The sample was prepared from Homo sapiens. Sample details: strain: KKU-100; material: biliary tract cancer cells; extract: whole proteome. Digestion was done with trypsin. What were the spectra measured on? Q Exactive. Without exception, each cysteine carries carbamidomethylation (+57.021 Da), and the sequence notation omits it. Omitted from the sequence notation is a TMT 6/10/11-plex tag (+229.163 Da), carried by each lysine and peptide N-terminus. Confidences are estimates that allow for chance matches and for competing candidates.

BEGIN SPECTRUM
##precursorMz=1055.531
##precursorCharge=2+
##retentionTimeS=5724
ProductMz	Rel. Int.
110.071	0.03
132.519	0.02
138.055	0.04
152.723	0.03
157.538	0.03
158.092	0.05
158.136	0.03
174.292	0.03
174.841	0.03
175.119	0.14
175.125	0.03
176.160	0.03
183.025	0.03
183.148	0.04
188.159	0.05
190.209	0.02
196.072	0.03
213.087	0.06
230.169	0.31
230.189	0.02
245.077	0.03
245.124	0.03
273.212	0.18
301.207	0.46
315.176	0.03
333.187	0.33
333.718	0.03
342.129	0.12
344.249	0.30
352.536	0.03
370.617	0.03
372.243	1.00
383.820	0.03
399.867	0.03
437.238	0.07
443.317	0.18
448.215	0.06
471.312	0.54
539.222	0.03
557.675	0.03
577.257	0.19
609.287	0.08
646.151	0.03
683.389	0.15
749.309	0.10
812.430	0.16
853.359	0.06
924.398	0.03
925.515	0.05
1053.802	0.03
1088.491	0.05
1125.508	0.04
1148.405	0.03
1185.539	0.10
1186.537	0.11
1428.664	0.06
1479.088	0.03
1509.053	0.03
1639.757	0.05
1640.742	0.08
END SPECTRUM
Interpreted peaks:
175.119,y1 +R
333.187,y3 +AS
448.215,y4 +D
577.257,y5 +E
749.309,y7 +GD
1088.491,y10 +PLE
1185.539,y11 +P
1639.757,y15
301.207,b1 +A
372.243,b2 +A
471.312,b3 +V
683.389,b5 +PD
812.430,b6 +E
925.515,b7 +I
158.092,y1-NH3
245.124,y2-NH3
315.176,y3-H2O
273.212,a1
344.249,a2
443.317,a3
213.087,internal PD
245.077,internal DE
342.129,internal PDE
437.238,internal EIPP
609.287,internal PPLEGD
230.169,tag ion
1186.537,y11 13C
Rank 1: AAVPDEIPPLEGDEDASR
Confidence in the match: 0.99
Also possible: none
Formula: C87[13C]4H145N22[15N]O34; Share of listed intensity explained: 82%; Species: Homo sapiens; Cleavage: one end was not made by the enzyme; Order not shown by the fragments: P4-D5, P9-E11, G12-D13, A16-S17